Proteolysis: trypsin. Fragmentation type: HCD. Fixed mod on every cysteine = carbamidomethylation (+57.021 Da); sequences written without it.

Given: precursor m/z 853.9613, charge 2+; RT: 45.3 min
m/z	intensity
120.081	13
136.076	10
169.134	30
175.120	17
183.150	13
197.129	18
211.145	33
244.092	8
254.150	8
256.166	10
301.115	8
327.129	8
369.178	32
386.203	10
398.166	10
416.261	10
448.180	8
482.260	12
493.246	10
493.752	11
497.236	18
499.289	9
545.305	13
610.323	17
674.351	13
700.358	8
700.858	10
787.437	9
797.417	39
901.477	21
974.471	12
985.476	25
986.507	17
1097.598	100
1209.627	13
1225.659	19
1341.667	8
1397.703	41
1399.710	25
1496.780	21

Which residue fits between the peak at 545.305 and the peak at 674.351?
The step is 129.046; glutamate (E) has residue mass 129.043 and matches it.

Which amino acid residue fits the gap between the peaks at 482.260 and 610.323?
Subtraction gives 128.063, which matches the residue mass of glutamine (Q) (128.059).

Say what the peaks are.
{"y1": 175.120, "y3": 416.261, "y4": 545.305, "y5": 674.351, "y6": 787.437, "y7": 901.477, "y9": 1097.598, "y10": 1225.659, "y12": 1397.703, "y13": 1496.780, "y14++": 797.417, "b2": 211.145, "b5": 482.260, "b6": 610.323, "a2": 183.150, "internal-PV-CO": 169.134, "internal-PV": 197.129, "internal-DQ": 244.092, "internal-PVG": 254.150, "internal-GDQ": 301.115, "internal-PVGD": 369.178, "internal-GDQP": 398.166, "internal-PVGDQ": 497.236}

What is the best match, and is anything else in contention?
- IPVGDQPVNIEEQIR 0.99

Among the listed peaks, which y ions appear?
y1, y3, y4, y5, y6, y7, y9, y10, y12, y13 and y14.

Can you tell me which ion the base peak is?
The signal at m/z 1097.598 corresponds to y9, namely the last 9 residues (PVNIEEQIR), charge 1+.